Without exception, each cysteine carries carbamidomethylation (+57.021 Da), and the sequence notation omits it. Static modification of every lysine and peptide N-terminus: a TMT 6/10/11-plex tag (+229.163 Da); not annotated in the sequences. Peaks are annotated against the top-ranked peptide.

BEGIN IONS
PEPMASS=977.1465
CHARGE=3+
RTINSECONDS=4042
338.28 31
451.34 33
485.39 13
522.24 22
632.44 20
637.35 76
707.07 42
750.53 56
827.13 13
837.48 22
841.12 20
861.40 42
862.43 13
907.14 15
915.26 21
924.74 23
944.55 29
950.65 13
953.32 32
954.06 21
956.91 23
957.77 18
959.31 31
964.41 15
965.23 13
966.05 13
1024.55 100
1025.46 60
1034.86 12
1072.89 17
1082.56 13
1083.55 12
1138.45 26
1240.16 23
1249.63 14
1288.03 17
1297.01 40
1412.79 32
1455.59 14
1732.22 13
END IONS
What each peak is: y2 = 338.28, y3 = 451.34, y4 = 522.24, y5 = 637.35, y6 = 750.53, y7 = 837.48, y10 = 1082.56, y15^2 = 841.12, y17^2 = 953.32, y18^2 = 1034.86, b3 = 485.39, b4 = 632.44, b6 = 861.40, b7 = 1024.55, b10 = 1412.79, b14^2 = 924.74, b21^2 = 1240.16, b22^2 = 1297.01, y17-18^2 = 944.55, b10^2 or y13-18^2 = 707.07, b9 or y22-18^2 = 1249.63, b6+i = 862.43, b7+i = 1025.46, y10+i = 1083.55
Putative peptide: AIAFTQYPQYSCSTTGSSLN(deam)AIYR
Estimated confidence: 95%
Calculated monoisotopic mass: 2928.4167 Da
Mass error: +0.3 ppm
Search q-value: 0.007
Neutral mass: 2928.418 Da
Order taken from the database: A1-A3, T5-Q6, P8-Q9, S11-T14, T15-S17, Y23-R24

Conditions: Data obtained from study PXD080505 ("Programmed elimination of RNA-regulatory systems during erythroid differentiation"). Species in the dataset: Homo sapiens and Mus musculus. Sample details: material: sorted blood reticulocytes; method: TMT multiplexed, SPS-MS3 with FAIMS; fraction: BPRP fraction 12. The digest was prepared with trypsin. Fragmentation type: CID. MS2 resolution: low (0.5 m/z tolerance).